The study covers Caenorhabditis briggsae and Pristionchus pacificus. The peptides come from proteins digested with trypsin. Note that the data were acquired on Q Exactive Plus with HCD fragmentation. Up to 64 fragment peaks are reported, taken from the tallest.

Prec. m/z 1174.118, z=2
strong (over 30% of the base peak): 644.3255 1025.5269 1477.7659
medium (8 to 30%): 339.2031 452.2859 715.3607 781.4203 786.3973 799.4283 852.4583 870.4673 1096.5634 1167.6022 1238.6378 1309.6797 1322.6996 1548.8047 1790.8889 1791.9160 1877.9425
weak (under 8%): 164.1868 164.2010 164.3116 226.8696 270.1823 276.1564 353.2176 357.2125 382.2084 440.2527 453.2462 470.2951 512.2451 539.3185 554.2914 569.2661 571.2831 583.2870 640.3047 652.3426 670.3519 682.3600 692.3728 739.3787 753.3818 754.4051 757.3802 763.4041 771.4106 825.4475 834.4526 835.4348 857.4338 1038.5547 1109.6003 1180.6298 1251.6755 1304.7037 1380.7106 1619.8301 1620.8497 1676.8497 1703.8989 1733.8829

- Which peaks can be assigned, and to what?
  270.1823 b3, 276.1564 y2, 339.2031 b4-H2O, 357.2125 b4, 382.2084 internal PAAAA, 452.2859 b5-H2O, 453.2462 internal PAAAAA, 470.2951 b5, 539.3185 b6-H2O, 644.3255 y6, 715.3607 y7, 739.3787 y17(2+), 781.4203 b10-H2O, 786.3973 y8, 799.4283 b10, 852.4583 b11-H2O, 857.4338 y9, 870.4673 b11, 1025.5269 y11, 1038.5547 b13, 1096.5634 y12, 1109.6003 b14, 1167.6022 y13, 1180.6298 b15, 1238.6378 y14, 1251.6755 b16, 1304.7037 b17-H2O, 1309.6797 y15, 1322.6996 b17, 1380.7106 y16, 1477.7659 y17, 1548.8047 y18, 1619.8301 y19, 1676.8497 y20, 1703.8989 b22, 1733.8829 y21, 1790.8889 y22, 1877.9425 y23

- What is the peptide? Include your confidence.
  GLVSISGGGAAPAAAAAPAAAAPAAEEK
Estimated probability: 0.99

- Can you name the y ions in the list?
  y2, y6, y7, y8, y9, y11, y12, y13, y14, y15, y16, y17, y18, y19, y20, y21, y22 and y23.